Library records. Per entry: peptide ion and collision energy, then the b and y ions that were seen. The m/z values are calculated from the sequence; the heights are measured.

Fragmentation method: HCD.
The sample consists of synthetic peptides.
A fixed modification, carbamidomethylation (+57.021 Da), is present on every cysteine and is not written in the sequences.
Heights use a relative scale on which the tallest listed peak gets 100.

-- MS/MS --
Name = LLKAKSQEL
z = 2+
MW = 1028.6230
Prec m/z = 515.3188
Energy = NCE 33
#m/z (Th),Abund (%),Ion
916.546,18.2,y8
898.536,6.3,b8
803.462,100.0,y7
769.493,4.0,b7
675.367,55.4,y6
641.434,1.7,b6
604.330,15.2,y5
554.402,2.5,b5
476.235,3.8,y4
458.777,27.7,y8++
449.771,8.7,b8++
426.307,7.5,b4
402.235,40.9,y7++
389.203,1.2,y3
385.250,1.0,b7++
355.270,1.9,b3
261.145,3.5,y2
227.175,19.5,b2
132.102,9.1,y1

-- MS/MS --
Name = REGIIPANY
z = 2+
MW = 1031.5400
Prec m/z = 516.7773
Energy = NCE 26
#m/z (Th),Abund (%),Ion
851.473,26.2,b8
737.430,29.6,b7
666.393,0.4,b6
577.298,2.1,y5
569.341,100.0,b5
464.214,35.5,y4
456.257,6.2,b4
426.240,1.6,b8++
369.219,1.3,b7++
367.161,1.0,y3
333.700,5.6,b6++
296.124,15.8,y2
285.174,0.8,b5++
182.081,14.0,y1

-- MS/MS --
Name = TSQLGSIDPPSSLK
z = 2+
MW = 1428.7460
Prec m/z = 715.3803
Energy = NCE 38
#m/z (Th),Abund (%),Ion
1113.615,1.5,y11
1000.531,8.1,y10
943.509,2.0,y9
856.477,1.2,y8
743.393,4.5,y7
628.366,100.0,y6
531.314,11.3,y5
434.261,2.4,y4
430.230,1.1,b4
347.229,3.2,y3
317.146,2.3,b3
260.197,1.6,y2
147.113,4.2,y1

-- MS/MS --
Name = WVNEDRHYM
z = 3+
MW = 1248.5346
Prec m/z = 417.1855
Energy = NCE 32
#m/z (Th),Abund (%),Ion
964.394,100.0,y7
850.351,70.6,y6
721.309,61.1,y5
606.282,42.6,y4
532.235,54.9,y8++
482.701,80.6,y7++
450.181,22.6,y3
425.679,11.8,y6++
361.158,8.1,y5++
313.122,85.5,y2
303.644,9.5,y4++
150.058,83.0,y1

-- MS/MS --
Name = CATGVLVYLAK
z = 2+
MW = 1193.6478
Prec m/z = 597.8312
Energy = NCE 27
#m/z (Th),Abund (%),Ion
1034.625,10.6,y10
977.512,2.1,b9
963.587,100.0,y9
864.428,2.5,b8
862.540,49.7,y8
805.518,13.5,y7
706.450,49.2,y6
701.365,3.2,b7
602.297,4.4,b6
593.366,20.1,y5
494.297,24.1,y4
489.213,8.4,b5
482.297,1.6,y9++
390.144,7.1,b4
333.123,31.1,b3
331.234,11.5,y3
232.075,55.5,b2
218.150,12.2,y2
147.113,10.9,y1

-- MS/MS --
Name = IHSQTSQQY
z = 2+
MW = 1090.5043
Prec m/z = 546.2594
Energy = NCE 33
#m/z (Th),Abund (%),Ion
910.438,46.2,b8
782.379,100.0,b7
654.321,64.9,b6
567.289,60.6,b5
466.241,48.9,b4
438.198,19.2,y3
338.182,37.6,b3
310.140,39.3,y2
251.150,70.4,b2
182.081,91.5,y1

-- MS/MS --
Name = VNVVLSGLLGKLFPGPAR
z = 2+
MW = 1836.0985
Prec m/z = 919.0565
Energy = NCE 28
#m/z (Th),Abund (%),Ion
1524.926,35.9,y15
1425.858,78.0,y14
1312.774,100.0,y13
1225.742,50.7,y12
1168.720,26.2,y11
1055.636,63.5,y10
942.552,94.8,y9
895.561,32.8,b9
762.967,47.1,y15++
713.432,34.8,y14++
644.352,29.2,y6
497.283,58.0,y5
412.255,35.7,b4
313.187,62.1,b3
214.119,27.5,b2
175.119,14.4,y1

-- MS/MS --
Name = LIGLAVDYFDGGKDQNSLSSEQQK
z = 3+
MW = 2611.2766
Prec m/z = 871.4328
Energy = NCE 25
#m/z (Th),Abund (%),Ion
1620.746,2.2,y15
1505.719,2.9,y14
1263.581,5.0,y11
1250.104,4.4,y23++
1193.562,100.0,y22++
1165.051,6.7,y21++
1148.554,1.7,y10
1108.509,71.1,y20++
1072.990,51.0,y19++
1023.456,48.2,y18++
1020.496,3.7,y9
965.943,24.2,y17++
906.453,7.0,y8
884.411,19.7,y16++
819.421,4.2,y7
810.877,13.5,y15++
753.363,13.3,y14++
724.852,2.1,y13++
706.337,16.4,y6
696.342,2.6,y12++
682.413,3.0,b7
619.305,8.6,y5
567.386,7.4,b6
532.273,3.2,y4
468.318,9.8,b5
403.230,3.9,y3
397.281,9.6,b4
284.197,40.2,b3
275.171,3.3,y2
227.175,32.8,b2
147.113,2.5,y1

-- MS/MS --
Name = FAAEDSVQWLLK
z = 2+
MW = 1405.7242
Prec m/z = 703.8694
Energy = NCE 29
#m/z (Th),Abund (%),Ion
1259.663,11.8,y11
1188.626,52.7,y10
1147.542,2.2,b10
1117.589,35.2,y9
1034.458,1.4,b9
988.546,49.5,y8
873.519,24.0,y7
848.378,1.8,b8
786.487,12.2,y6
720.320,1.5,b7
687.419,21.5,y5
621.251,1.5,b6
594.817,2.4,y10++
559.360,22.8,y4
534.219,6.6,b5
419.193,7.9,b4
373.281,14.0,y3
290.150,33.1,b3
260.197,22.5,y2
219.113,100.0,b2
147.113,24.7,y1

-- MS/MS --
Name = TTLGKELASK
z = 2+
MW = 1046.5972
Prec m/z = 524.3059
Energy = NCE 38
#m/z (Th),Abund (%),Ion
946.557,6.1,y9
845.509,56.4,y8
732.425,100.0,y7
675.404,11.8,y6
547.309,27.1,y5
473.782,12.9,y9++
423.258,19.0,y8++
418.266,22.8,y4
366.716,8.7,y7++
305.182,19.9,y3
234.145,31.7,y2
203.103,49.0,b2
147.113,44.8,y1

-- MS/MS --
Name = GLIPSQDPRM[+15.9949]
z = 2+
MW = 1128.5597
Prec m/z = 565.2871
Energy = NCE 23
#m/z (Th),Abund (%),Ion
959.461,0.7,y8
846.377,60.1,y7
749.325,3.7,y6
711.367,0.6,b7
662.293,2.2,y5
596.340,0.4,b6
534.234,1.9,y4
480.234,11.3,y8++
423.692,100.0,y7++
419.207,23.6,y3
381.250,0.6,b4
375.166,0.3,y6++
331.650,0.3,y5++
322.154,0.2,y2
284.197,12.8,b3
171.113,6.3,b2
166.053,0.2,y1

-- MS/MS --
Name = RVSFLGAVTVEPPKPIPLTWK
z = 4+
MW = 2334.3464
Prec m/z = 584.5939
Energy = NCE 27
#m/z (Th),Abund (%),Ion
1176.714,4.5,y10
1079.661,1.5,y9
931.536,2.8,b9
867.003,20.2,y16++
854.513,5.9,y7
838.493,4.7,y15++
830.488,10.4,b8
802.974,29.1,y14++
753.440,100.0,y13++
731.420,62.0,b7
702.916,23.4,y12++
660.383,35.7,b6
653.382,15.9,y11++
644.377,23.9,y5
603.361,12.4,b5
588.861,57.2,y10++
540.334,2.1,y9++
535.652,4.1,y14+++
502.629,2.2,y13+++
490.277,31.7,b4
466.272,9.3,b9++
434.240,2.6,y3
427.760,1.2,y7++
415.748,4.0,b8++
366.214,12.6,b7++
343.209,1.8,b3
333.192,3.1,y2
330.695,7.0,b6++
322.692,2.4,y5++
302.184,3.6,b5++
147.113,3.1,y1

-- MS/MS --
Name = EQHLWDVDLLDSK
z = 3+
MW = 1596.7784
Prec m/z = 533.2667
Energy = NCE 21
#m/z (Th),Abund (%),Ion
1136.537,2.2,b9
1023.453,9.5,b8
908.426,5.8,b7
904.462,9.5,y8
809.358,26.4,b6
789.435,14.0,y7
734.875,0.8,y12++
726.344,0.8,b12++
694.331,5.1,b5
690.367,100.0,y6
682.828,2.2,b11++
670.846,2.3,y11++
625.314,1.0,b10++
602.316,1.2,y10++
575.340,36.4,y5
568.772,7.0,b9++
545.774,2.3,y9++
512.230,16.3,b8++
508.251,10.7,b4
462.256,49.0,y4
454.717,13.9,b7++
452.735,1.9,y8++
405.182,15.9,b6++
395.221,11.3,y7++
395.167,2.4,b3
349.172,17.6,y3
347.669,5.1,b5++
345.687,10.3,y6++
288.174,9.3,y5++
258.108,0.4,b2
254.629,0.2,b4++
234.145,16.1,y2
231.632,1.3,y4++
147.113,1.4,y1

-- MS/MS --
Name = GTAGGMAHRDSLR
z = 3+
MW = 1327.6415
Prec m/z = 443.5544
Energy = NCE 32
#m/z (Th),Abund (%),Ion
585.793,100.0,y11++
577.772,3.9,b12++
550.275,74.8,y10++
521.764,15.0,y9++
493.253,4.6,y8++
490.262,3.1,y4
427.733,9.0,y7++
375.235,6.4,y3
175.119,10.8,y1
159.076,11.5,b2